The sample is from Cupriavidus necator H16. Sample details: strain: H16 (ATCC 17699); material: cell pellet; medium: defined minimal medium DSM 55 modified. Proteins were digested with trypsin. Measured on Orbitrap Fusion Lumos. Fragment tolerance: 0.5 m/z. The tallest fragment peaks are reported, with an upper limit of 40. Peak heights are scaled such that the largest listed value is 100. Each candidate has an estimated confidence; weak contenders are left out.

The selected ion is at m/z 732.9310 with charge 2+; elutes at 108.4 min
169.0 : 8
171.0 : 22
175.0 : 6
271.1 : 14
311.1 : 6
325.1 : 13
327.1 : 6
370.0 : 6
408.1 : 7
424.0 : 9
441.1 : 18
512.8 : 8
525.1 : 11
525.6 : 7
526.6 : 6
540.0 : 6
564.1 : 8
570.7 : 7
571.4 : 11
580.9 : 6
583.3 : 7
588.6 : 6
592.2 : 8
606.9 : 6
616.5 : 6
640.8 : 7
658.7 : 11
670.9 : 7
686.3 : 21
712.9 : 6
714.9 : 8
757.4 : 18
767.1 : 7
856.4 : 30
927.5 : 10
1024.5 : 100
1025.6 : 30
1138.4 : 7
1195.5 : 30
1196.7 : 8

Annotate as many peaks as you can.
- 175.0: y1 +R
- 571.4: y5
- 686.3: y6 +D
- 757.4: y7 +A
- 856.4: y8 +V
- 927.5: y9 +A
- 1024.5: y10 +P
- 512.8: y10(2+)
- 1195.5: y12 +GN
- 171.0: b2 +VA
- 327.1: b4 +VG
- 441.1: b5 +N
- 271.1: y2-17
- 424.0: b5-17
- 592.2: b7-17
- 1025.6: y10 iso1
- 1196.7: y12 iso1

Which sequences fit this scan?
VAVGNPAVADALVLR
ID confidence: 0.99

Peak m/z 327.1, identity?
m/z 327.1 is assigned as b4, that is, the first 4 residues (VAVG), charge 1+.

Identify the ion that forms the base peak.
m/z 1024.5 is identified as y10, representing the last 10 residues (PAVADALVLR), charge 1+.

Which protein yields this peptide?
Flp pilus assembly protein, secretin (cpaC2, Q0K4T8), residues 68 to 82.